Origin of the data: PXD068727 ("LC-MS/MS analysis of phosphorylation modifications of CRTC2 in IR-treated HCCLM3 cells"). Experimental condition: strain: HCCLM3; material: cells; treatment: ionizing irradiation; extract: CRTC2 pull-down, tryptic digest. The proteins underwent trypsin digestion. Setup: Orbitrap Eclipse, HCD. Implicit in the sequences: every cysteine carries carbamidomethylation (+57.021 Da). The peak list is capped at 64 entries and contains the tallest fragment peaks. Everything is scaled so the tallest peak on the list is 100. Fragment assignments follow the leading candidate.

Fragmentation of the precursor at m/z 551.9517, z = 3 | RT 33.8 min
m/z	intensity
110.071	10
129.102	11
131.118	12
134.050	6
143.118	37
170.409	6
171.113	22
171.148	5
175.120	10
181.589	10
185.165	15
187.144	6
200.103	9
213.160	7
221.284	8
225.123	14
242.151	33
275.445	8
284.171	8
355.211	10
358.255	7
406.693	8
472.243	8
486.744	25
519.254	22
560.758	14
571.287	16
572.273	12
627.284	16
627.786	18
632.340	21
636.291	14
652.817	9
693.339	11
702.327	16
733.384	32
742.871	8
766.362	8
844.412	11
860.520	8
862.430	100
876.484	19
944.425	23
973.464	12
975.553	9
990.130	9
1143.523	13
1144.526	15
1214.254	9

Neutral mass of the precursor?
1652.833 Da, i.e. (m/z − 1.00728) × 3.

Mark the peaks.
143.118: a2 | 944.425: y8 | 171.113: b2 | 627.786: y11-17(2+) | 571.287: y5 | 627.284: y11-18(2+) | 702.327: y6 | 1144.526: y10 iso1 | 636.291: y11(2+) | 1143.523: y10 | 572.273: y10(2+) | 129.102: y1-18 | 355.211: y3 | 110.071: imm. H | 406.693: y7-18(2+) | 284.171: y2

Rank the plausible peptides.
AVVLQAQNQMSEAHK
Conf.: near certain

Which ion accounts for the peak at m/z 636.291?
For m/z 636.291, the assignment is y11(2+): the last 11 residues (QAQNQMSEAHK), charge 2+.

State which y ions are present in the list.
y2, y3, y5, y6, y8, y10 and y11.

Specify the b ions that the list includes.
b2.

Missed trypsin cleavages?
No site was missed.